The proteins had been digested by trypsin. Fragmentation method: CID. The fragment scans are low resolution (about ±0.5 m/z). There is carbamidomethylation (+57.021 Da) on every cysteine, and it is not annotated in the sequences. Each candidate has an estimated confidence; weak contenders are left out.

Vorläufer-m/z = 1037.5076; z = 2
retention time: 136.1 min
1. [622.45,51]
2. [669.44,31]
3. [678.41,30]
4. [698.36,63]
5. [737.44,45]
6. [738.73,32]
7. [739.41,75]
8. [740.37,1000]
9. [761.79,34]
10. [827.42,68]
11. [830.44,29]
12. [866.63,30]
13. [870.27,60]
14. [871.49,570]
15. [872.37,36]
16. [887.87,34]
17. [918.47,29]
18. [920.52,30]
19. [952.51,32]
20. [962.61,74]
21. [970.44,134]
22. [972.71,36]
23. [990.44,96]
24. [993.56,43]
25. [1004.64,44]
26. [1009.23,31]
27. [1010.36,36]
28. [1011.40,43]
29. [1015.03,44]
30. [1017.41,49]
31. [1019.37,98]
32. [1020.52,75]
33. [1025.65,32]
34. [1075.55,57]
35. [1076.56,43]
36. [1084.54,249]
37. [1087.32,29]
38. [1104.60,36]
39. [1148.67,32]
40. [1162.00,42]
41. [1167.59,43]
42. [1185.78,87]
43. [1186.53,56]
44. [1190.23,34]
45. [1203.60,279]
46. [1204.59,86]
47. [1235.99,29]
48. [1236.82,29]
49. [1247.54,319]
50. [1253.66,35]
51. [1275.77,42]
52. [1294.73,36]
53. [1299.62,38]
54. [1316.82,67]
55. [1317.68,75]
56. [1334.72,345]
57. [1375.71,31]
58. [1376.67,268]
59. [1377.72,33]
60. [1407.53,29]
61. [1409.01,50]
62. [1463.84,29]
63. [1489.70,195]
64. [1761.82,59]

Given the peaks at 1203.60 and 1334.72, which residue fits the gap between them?
gap=131.12; residue=methionine (M); residue mass=131.04

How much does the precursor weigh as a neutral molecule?
From (m/z − 1.00728) × 2 we get 2073.001 Da.

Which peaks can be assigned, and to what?
* 698.36 = b_6
* 740.37 = y_7
* 827.42 = b_7
* 830.44 = y_15 2+
* 871.49 = y_8
* 872.37 = y_8 isotope
* 887.87 = y_16 2+
* 970.44 = y_9
* 990.44 = b_8
* 1084.54 = y_10
* 1104.60 = b_9
* 1186.53 = b_10-NH3
* 1203.60 = b_10
* 1204.59 = b_10 isotope
* 1247.54 = y_11
* 1317.68 = b_11-NH3
* 1334.72 = b_11
* 1376.67 = y_12
* 1377.72 = y_12 isotope
* 1489.70 = y_13
* 1761.82 = b_15

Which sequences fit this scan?
IWDGLLEYNVMPCGLGAR(+10.01) (confidence 99%)

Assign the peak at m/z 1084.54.
m/z 1084.54 is y_10: the last 10 residues (NVMPCGLGAR), charge 1+.

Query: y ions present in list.
y7, y8, y9, y10, y11, y12, y13, y15 and y16.

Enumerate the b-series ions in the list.
b6, b7, b8, b9, b10, b11 and b15.